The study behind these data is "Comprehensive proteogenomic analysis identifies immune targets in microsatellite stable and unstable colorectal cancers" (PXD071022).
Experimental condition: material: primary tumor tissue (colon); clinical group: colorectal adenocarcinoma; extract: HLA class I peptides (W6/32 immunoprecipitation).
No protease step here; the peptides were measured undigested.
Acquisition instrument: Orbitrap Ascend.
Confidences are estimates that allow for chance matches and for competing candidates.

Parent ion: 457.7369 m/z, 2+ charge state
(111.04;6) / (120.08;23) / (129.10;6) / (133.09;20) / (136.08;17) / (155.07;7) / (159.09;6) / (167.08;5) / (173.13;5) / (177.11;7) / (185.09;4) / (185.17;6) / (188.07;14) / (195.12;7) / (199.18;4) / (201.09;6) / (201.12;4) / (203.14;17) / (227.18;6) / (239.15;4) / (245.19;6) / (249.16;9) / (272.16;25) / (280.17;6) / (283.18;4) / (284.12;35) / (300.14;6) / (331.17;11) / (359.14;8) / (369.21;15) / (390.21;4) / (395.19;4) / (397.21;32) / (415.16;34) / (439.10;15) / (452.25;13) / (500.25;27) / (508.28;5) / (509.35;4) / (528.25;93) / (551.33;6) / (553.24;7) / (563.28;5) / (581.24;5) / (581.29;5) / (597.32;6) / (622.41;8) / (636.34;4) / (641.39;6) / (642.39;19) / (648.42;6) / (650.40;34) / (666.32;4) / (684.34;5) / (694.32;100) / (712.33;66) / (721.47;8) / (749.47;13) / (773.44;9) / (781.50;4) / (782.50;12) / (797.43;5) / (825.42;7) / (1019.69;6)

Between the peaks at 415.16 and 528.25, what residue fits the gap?
Between the peaks lies a gap of 113.09, matching leucine or isoleucine (L/I), for which the residue mass is 113.08.

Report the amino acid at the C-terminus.
Alanine, symbol A.

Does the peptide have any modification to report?
No.

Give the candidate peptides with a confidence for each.
* MPADLPSLA (98%)

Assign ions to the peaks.
mz,ion
694.32,b7-H2O
528.25,b5
712.33,b7
284.12,int(PAD)
415.16,b4
397.21,int(PADL)
500.25,a5
272.16,y3-H2O
203.14,y2
369.21,y4-H2O
825.42,b8
300.14,b3
597.32,y6-H2O
167.08,int(PS-H2O)
173.13,int(SL-CO)
581.29,int(PADLPS)
684.34,a7
185.09,int(PS)
201.12,int(SL)